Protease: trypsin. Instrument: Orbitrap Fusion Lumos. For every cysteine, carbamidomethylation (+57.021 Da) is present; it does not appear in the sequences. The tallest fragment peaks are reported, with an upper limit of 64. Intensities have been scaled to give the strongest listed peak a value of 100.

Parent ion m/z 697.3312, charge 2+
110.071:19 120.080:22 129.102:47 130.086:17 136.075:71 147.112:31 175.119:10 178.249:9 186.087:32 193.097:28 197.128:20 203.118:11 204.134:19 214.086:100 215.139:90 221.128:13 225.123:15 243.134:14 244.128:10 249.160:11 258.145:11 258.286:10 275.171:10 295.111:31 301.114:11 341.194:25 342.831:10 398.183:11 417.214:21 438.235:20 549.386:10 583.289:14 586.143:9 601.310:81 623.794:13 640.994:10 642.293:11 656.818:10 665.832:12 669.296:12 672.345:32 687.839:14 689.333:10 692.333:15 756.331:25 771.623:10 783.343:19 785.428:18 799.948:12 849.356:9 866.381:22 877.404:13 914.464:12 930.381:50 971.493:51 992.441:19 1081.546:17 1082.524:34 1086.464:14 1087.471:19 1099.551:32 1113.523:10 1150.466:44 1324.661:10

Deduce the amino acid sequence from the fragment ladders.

From precursor m/z 697.3312 and charge 2+, the neutral mass comes to 1392.648 Da.

From a start of water plus a proton (19.018), the y ions read from the C-terminal end:
y1 147.112: +128.094 = K
y2 204.134: +57.022 = G
y3 341.194: +137.060 = H
y5 601.310: +260.116 = a gap that fits L/I + M(+15.99), or P + Y (order open)
y6 672.345: +71.035 = A
y7 785.428: +113.083 = L/I
y8 914.464: +129.036 = E
y9 971.493: +57.029 = G
y10 1099.551: +128.058 = Q
The last y ion falls 294.10 short of MH+, which corresponds to a gap that fits F + M(+15.99), or M + Y (order open)

Reading, N- to C-terminus: {294.10}QGELA{260.116}HGK (unresolved stretches are given as masses). Each L may be isoleucine.

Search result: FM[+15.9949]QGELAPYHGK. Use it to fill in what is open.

294.10 Da is FM[+15.9949], whose residues add up to 294.104.
260.116 Da is PY, whose residues add up to 260.116.
Calculated mass 1392.650 Da; observed 1392.648 Da.

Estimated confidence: very strong
Identified fragments: 601.310 [y_5+], 136.075 [immonium Y], 971.493 [y_9+], 129.102 [y_1-H2O+], 1082.524 [y_10-NH3+], 1099.551 [y_10+], 672.345 [y_6+], 295.111 [b_2+], 147.112 [y_1+], 341.194 [y_3+], 120.080 [immonium F], 110.071 [immonium H], 204.134 [y_2+], 785.428 [y_7+], 1081.546 [y_10-H2O+], 130.086 [y_1-NH3+], 623.794 [y_11++], 914.464 [y_8+], 398.183 [internal-PYH]